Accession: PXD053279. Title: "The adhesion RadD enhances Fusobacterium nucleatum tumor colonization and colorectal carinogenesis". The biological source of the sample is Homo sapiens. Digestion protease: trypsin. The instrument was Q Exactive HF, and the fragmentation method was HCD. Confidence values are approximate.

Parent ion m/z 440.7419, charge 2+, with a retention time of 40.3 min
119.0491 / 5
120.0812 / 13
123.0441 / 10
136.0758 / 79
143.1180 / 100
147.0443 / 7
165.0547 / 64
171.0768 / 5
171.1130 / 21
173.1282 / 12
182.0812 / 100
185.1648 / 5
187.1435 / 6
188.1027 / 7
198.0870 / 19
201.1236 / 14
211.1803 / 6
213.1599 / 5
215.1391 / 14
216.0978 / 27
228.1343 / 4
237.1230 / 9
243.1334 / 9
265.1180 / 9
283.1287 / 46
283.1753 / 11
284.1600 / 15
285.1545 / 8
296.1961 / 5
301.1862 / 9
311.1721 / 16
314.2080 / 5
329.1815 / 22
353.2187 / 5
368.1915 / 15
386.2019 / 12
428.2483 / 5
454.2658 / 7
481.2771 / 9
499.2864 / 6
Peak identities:
ion	m/z
Y immonium	136.0758
a2	143.1180
b2	171.1130
int. VT-28	173.1282
y1	182.0812
int. LV-28	185.1648
int. TL-28	187.1435
int. NT-28	188.1027
int. NT-18	198.0870
int. VT	201.1236
int. LV	213.1599
int. TL	215.1391
int. NT	216.0978
int. IN	228.1343
y2-18	265.1180
y2	283.1287
b3	285.1545
int. TLV-18	296.1961
int. INT-18	311.1721
int. TLV	314.2080
int. INT	329.1815
b4-18	368.1915
b4	386.2019
int. NTLV	428.2483
b5-18	481.2771
b5	499.2864
Best match: GINTLVTY
Match confidence: 0.99
Runners-up: none
PTMs: none
Chemical formula: C40H65N9O13
Mass error: -1.1 ppm
Intensity explained: 77%
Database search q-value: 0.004
Protein's organism: Homo sapiens
Measured neutral mass: 879.469 Da
Termini: one end was not made by the enzyme